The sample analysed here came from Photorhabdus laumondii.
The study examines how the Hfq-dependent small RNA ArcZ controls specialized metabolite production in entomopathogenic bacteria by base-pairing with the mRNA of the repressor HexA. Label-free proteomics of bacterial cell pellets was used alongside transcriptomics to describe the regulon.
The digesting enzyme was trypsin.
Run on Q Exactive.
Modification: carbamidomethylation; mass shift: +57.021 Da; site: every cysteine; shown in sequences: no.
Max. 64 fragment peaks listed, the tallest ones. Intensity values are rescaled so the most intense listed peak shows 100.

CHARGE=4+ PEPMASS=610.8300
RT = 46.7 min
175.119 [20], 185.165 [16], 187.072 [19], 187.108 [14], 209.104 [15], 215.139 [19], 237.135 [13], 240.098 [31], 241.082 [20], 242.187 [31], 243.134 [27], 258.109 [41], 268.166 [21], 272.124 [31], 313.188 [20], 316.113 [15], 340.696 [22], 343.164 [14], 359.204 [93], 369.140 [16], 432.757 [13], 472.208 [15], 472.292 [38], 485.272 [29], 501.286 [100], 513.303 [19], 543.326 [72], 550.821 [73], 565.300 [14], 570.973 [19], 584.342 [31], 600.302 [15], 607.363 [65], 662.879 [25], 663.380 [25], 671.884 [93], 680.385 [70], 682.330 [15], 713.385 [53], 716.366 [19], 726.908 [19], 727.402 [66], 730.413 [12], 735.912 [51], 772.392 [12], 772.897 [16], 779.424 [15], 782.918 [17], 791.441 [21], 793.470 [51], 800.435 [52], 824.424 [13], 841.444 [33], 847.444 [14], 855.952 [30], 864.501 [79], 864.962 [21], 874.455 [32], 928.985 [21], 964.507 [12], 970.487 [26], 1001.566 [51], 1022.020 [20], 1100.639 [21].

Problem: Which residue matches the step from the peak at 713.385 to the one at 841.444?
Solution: Delta = 128.059; match: glutamine (Q) (residue mass 128.059).

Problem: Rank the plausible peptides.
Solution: LKGVDAEQEQEIVHALHALPSR
Chance of being right: 99%

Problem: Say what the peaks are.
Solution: {"y1": 175.119, "int DA": 187.072, "int HA": 209.104, "int EI-CO": 215.139, "int VH": 237.135, "int EQ-H2O": 240.098, "b2": 242.187, "int EI": 243.134, "int EQ": 258.109, "int GVD": 272.124, "int DAE": 316.113, "y6(2+)": 340.696, "int GVDA": 343.164, "y3": 359.204, "y8(2+)": 432.757, "y4": 472.292, "y9(2+)": 501.286, "b5": 513.303, "y5": 543.326, "y10(2+)": 550.821, "b6": 584.342, "y11(2+)": 607.363, "y12-H2O(2+)": 662.879, "y12-H2O(2+)+i": 663.380, "y12(2+)": 671.884, "y6": 680.385, "b7": 713.385, "y13-H2O(2+)": 726.908, "y13-NH3(2+)": 727.402, "y13(2+)": 735.912, "y7": 793.470, "y14(2+)": 800.435, "b15(2+)": 824.424, "b8": 841.444, "y15-NH3(2+)": 855.952, "y8": 864.501, "y16(2+)": 928.985, "y17(2+)": 964.507, "b9": 970.487, "y9": 1001.566, "y18(2+)": 1022.020, "y10": 1100.639}